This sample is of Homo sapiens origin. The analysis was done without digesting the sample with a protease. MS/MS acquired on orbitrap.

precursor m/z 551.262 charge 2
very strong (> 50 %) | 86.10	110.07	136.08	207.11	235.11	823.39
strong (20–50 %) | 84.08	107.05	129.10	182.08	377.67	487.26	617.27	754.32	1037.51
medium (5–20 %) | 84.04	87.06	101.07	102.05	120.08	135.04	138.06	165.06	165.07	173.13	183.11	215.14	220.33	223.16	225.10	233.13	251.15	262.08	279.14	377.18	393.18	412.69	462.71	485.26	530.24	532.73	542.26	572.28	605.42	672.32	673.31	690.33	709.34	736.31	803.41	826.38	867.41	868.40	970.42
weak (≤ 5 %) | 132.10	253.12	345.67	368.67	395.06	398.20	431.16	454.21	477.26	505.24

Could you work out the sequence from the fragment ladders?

For the precursor at m/z 551.262 in charge state 2+, the neutral mass is 1100.509 Da.

The y ladder begins at 19.018 (water plus a proton) and is read from the C-terminus:
y1 132.10: +113.08 = L/I
y2 279.14: +147.04 = M(+15.99)
y3 393.18: +114.04 = N
y4 530.24: +137.06 = H
y5 617.27: +87.03 = S
y6 754.32: +137.05 = H
y7 867.41: +113.09 = L/I
Taking the last y ion from MH+ leaves 234.11 = a gap (could be A + Y, or F + S, or H + P, in either order)

The b ladder begins at 1.007 (a proton) and is read from the N-terminus:
b2 235.11: +234.10 = a gap (could be A + Y, or F + S, or H + P, in either order)
b4 485.26: +250.15 = a gap (could be H + L/I, in either order)
b5 572.28: +87.02 = S
b6 709.34: +137.06 = H
b7 823.39: +114.05 = N
b8 970.42: +147.03 = M(+15.99)
Subtract the last b ion from the whole peptide (MH+, less water): 113.09 = L/I

That gives {234.10}LHSHNM[+15.9949]L; these steps do not settle the rest. Leu and Ile weigh the same, so both are written L.

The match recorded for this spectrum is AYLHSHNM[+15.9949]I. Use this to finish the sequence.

234.10: AY, 234.100 by calculation
The whole peptide comes to 1100.507 Da, against 1100.509 measured.

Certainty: firm
Peak annotations: 136.08 Imm-Y, 110.07 Imm-H, 207.11 a2, 823.39 b7, 86.10 Imm-L/I, 235.11 b2, 754.32 y6, 617.27 y5, 377.67 y6^2+, 690.33 y6-CH4SO, 867.41 y7, 970.42 b8, 225.10 int. HS, 803.41 y7-CH4SO, 251.15 int. LH, 709.34 b6, 262.08 int. NM[+15.9949], 542.26 parent-H2O^2+, 215.14 y2-CH4SO, 530.24 y4, 279.14 y2, 87.06 Imm-N, 485.26 b4, 736.31 y6-H2O, 572.28 b5, 223.16 int. LH-CO, 393.18 y3, 345.67 y6-CH4SO^2+, 132.10 y1